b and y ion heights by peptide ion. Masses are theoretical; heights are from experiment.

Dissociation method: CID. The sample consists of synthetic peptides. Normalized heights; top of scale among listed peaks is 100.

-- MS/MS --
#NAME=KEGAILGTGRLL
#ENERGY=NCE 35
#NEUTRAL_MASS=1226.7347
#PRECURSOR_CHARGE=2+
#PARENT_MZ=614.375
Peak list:
{245.186, 3}(y2) {258.145, 7}(b2)
{315.166, 1}(b3) {335.200, 1}(b7++)
{386.203, 2}(b4) {401.287, 4}(y3)
{414.235, 1}(b9++) {457.295, 5}(y9++)
{458.309, 5}(y4) {492.285, 18}(b10++)
{499.287, 12}(b5) {548.827, 100}(b11++)
{559.356, 17}(y5) {669.393, 8}(b7)
{729.462, 21}(y7) {770.441, 7}(b8)
{827.462, 1}(b9) {842.546, 9}(y8)
{913.583, 3}(y9) {970.604, 16}(y10)
{983.563, 4}(b10) {1096.647, 4}(b11)
{1099.647, 40}(y11)

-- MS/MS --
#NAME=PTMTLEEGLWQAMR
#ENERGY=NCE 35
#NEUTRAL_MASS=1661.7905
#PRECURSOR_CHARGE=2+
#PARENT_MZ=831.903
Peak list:
{306.159, 7}(y2) {330.148, 2}(b3)
{377.197, 16}(y3) {431.196, 6}(b4)
{431.224, 6}(y7++) {505.255, 20}(y4)
{544.280, 10}(b5) {560.266, 3}(y9++)
{667.332, 6}(y11++) {673.323, 19}(b6)
{691.334, 47}(y5) {783.376, 10}(y13++)
{802.365, 23}(b7) {804.419, 100}(y6)
{859.387, 9}(b8) {861.440, 44}(y7)
{972.471, 21}(b9) {990.483, 29}(y8)
{1119.525, 44}(y9) {1158.550, 11}(b10)
{1232.609, 13}(y10) {1286.609, 7}(b11)
{1333.657, 10}(y11) {1357.646, 5}(b12)
{1464.697, 6}(y12) {1488.686, 8}(b13)
{1565.745, 1}(y13)

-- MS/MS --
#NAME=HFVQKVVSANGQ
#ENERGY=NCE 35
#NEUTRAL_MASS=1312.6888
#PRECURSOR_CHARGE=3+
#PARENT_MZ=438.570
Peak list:
{143.071, 1}(b2++) {147.076, 9}(y1)
{204.098, 2}(y2) {256.634, 2}(b4++)
{285.135, 2}(b2) {318.141, 1}(y3)
{320.682, 5}(b5++) {370.216, 13}(b6++)
{384.203, 3}(b3) {419.750, 100}(b7++)
{463.266, 16}(b8++) {465.754, 1}(y9++)
{476.210, 6}(y5) {498.785, 16}(b9++)
{512.262, 5}(b4) {515.288, 1}(y10++)
{555.806, 12}(b10++) {575.278, 25}(y6)
{640.357, 26}(b5) {674.347, 1}(y7)
{739.425, 1}(b6) {802.442, 1}(y8)
{838.493, 1}(b7) {996.562, 1}(b9)

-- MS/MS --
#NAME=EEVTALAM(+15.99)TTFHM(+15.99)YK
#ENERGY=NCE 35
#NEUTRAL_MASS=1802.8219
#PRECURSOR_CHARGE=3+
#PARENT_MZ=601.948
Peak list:
{229.109, 1}(y3++) {259.092, 1}(b2)
{297.639, 1}(y4++) {310.176, 1}(y2)
{358.161, 1}(b3) {371.173, 1}(y5++)
{421.697, 2}(y6++) {457.212, 1}(y3)
{459.209, 1}(b4) {472.221, 3}(y7++)
{530.246, 2}(b5) {545.738, 14}(y8++)
{581.257, 96}(y9++) {594.270, 2}(y4)
{637.799, 100}(y10++) {643.330, 1}(b6)
{673.318, 71}(y11++) {674.316, 11}(b12++)
{723.841, 80}(y12++) {741.339, 1}(y5)
{773.376, 20}(y13++) {829.365, 1}(b14++)
{837.897, 1}(y14++) {842.387, 1}(y6)
{861.402, 1}(b8) {943.434, 1}(y7)
{962.450, 1}(b9) {1063.498, 1}(b10)
{1090.470, 1}(y8) {1210.566, 1}(b11)
{1274.591, 1}(y10)

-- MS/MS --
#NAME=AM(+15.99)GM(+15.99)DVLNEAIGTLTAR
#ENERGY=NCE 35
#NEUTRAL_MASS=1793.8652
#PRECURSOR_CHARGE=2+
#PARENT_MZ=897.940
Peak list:
{276.101, 1}(b3) {347.204, 9}(y3)
{423.137, 3}(b4) {460.288, 14}(y4)
{466.264, 1}(y9++) {523.285, 1}(y10++)
{538.164, 5}(b5) {561.336, 11}(y5)
{618.357, 100}(y6) {629.362, 1}(y12++)
{637.232, 12}(b6) {731.441, 32}(y7)
{750.316, 15}(b7) {760.393, 1}(y14++)
{788.904, 11}(y15++) {802.478, 33}(y8)
{862.421, 2}(y16++) {864.359, 8}(b8)
{931.521, 19}(y9) {993.402, 9}(b9)
{1045.564, 44}(y10) {1064.439, 12}(b10)
{1158.648, 54}(y11) {1177.523, 35}(b11)
{1234.544, 4}(b12) {1257.716, 9}(y12)
{1335.592, 6}(b13) {1372.743, 7}(y13)
{1448.676, 5}(b14) {1519.778, 1}(y14)
{1549.724, 2}(b15) {1576.800, 6}(y15)
{1620.761, 2}(b16)